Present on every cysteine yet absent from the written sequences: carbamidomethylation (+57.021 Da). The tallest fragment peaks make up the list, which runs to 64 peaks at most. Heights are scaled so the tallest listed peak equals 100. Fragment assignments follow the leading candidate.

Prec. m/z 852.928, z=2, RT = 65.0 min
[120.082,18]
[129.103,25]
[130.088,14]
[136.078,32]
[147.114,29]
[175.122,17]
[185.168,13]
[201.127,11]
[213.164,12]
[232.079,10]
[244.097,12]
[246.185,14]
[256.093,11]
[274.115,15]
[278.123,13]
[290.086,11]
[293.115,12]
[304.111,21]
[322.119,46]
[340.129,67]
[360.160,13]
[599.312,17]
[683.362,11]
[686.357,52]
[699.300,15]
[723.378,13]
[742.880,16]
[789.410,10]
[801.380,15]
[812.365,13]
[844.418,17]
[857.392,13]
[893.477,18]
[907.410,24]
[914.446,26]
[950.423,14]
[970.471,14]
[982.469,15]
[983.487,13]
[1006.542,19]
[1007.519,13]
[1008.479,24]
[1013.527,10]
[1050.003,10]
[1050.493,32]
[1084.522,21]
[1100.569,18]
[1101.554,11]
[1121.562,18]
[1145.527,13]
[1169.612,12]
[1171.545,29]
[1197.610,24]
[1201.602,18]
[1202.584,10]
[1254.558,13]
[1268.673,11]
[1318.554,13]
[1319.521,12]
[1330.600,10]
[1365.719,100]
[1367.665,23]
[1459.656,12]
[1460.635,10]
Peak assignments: 120.082 = Imm-F, 129.103 = y_1-18, 130.088 = y_1-17, 136.078 = Imm-Y, 147.114 = y_1, 244.097 = internal NE, 246.185 = y_2, 322.119 = b_3-18, 340.129 = b_3, 360.160 = internal PFD, 683.362 = y_12(2+), 723.378 = y_6, 742.880 = y_13-18(2+), 812.365 = b_7, 844.418 = prec-17(2+), 893.477 = y_8, 982.469 = b_9, 1145.527 = b_10, 1268.673 = y_11, 1365.719 = y_12, 1459.656 = b_13
Peptide call: DSHPFDLGLYNEAVK (0.99)
Calculated mass: 1703.8155 Da
Explained intensity: 42%
Backbone bonds with an ion: 7 of 14
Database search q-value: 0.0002
Protein: Replication protein A 14 kDa subunit (RPA3, P35244)
Protein positions: 90-104
Organism: Homo sapiens
Observed mass: 1703.841 Da
Peptide ends: one end was not made by the enzyme
Residues whose order the peaks leave open: D1-H3, F5-L7, G8-L9, N11-A13

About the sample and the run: The sample was taken from Homo sapiens. Sample conditions: strain: HK-2; material: cells. The protein sample was treated with trypsin for digestion. The fragmentation method was HCD, and the measurements were made on Q Exactive.